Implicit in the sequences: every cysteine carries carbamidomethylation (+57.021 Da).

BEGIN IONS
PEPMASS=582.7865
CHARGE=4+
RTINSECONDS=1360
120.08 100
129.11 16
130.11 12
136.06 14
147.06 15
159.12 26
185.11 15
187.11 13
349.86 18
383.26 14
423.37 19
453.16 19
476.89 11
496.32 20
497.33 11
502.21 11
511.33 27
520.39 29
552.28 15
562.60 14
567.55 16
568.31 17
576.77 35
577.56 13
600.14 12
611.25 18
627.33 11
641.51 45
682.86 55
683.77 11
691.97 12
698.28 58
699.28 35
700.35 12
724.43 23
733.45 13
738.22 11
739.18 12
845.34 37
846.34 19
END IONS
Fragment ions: 120.08 imm. F; 136.06 imm. Y; 147.06 y1; 187.11 b2; 349.86 y6^2+; 383.26 y3; 423.37 y7^2+; 476.89 b8^2+; 496.32 y4; 520.39 b9^2+; 576.77 b10^2+ or y15^3+; 611.25 y5; 641.51 b11^2+; 682.86 b12-H2O^2+; 691.97 b12^2+; 698.28 y6; 733.45 b13-H2O^2+; 738.22 b6; 739.18 y13^2+; 845.34 y7; 846.34 y7 M+1
Putative peptide: DANYHHLTSLETTFSDLHVK (near certain, 99%)
Modifications: none
Calculated mass: 2327.1182 Da
Share of listed intensity explained: 64%
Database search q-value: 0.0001

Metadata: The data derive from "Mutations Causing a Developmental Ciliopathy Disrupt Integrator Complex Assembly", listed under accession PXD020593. Species listed for the study: Drosophila melanogaster and Homo sapiens. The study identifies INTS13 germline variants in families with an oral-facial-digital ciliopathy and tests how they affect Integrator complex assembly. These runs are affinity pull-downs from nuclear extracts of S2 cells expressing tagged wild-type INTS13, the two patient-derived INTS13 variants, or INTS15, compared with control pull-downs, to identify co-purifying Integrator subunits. Sample details: strain: S2. Digestion protease: trypsin. Spectra from Orbitrap Fusion. Fragment m/z values are accurate only to about 0.5.